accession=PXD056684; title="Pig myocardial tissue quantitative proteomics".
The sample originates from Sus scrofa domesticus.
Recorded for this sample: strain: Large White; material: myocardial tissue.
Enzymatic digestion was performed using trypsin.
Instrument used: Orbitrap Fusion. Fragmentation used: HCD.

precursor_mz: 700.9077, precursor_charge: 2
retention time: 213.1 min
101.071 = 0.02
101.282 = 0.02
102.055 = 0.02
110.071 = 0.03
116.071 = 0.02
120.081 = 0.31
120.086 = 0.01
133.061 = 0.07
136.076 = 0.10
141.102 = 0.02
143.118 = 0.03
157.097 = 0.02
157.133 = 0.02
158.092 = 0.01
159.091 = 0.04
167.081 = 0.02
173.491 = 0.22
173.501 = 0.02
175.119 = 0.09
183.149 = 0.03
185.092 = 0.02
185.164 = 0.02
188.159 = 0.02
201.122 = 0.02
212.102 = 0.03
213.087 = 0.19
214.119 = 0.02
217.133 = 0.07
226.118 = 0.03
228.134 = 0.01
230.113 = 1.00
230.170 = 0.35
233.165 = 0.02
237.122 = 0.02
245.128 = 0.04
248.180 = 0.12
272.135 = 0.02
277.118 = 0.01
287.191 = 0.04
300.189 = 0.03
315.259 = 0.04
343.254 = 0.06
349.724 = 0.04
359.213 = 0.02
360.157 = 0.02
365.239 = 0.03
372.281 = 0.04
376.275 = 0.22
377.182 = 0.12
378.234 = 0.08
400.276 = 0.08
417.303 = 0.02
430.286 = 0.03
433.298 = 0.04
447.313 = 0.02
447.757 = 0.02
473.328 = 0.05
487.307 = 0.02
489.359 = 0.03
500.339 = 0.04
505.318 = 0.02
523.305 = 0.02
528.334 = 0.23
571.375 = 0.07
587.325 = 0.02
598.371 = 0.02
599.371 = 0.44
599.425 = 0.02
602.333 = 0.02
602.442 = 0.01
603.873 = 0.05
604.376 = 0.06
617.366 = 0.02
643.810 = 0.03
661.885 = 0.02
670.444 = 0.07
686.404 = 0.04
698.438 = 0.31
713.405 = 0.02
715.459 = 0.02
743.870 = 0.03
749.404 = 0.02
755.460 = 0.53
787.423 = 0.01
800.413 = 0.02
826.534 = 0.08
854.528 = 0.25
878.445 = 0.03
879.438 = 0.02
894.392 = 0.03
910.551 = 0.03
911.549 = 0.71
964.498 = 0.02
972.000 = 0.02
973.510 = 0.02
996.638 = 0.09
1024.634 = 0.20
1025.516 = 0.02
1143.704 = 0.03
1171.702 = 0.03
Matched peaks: 133.06 (y_1 +N), 230.11 (y_2 +P), 377.18 (y_3 +F), 287.19 (b_1 +[+229.1629]-G), 400.28 (b_2 +L), 528.33 (b_3 +Q), 599.37 (b_4 +A), 698.44 (b_5 +V), 755.46 (b_6 +G), 854.53 (b_7 +V), 911.55 (b_8 +G), 1024.63 (b_9 +I), 1171.70 (b_10 +F), 212.10 (y_2-H2O), 213.09 (y_2-NH3), 360.16 (y_3-NH3), 372.28 (a_2), 500.34 (a_3), 571.38 (a_4), 670.44 (a_5), 826.53 (a_7), 996.64 (a_9), 1143.70 (a_10), 157.10 (VG internal), 214.12 (GVG internal), 217.13 (FP-CO internal), 228.13 (AVG internal), 245.13 (FP internal), 101.07 (imm. Q), 120.08 (imm. F), 230.17 (cleaved tag)
Peptide: [+229.1629]-GLQAVGVGIFPN (confident)
Elemental formula: C62[13C]4H106N15[15N]O17; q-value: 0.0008; Residues whose order the peaks leave open: none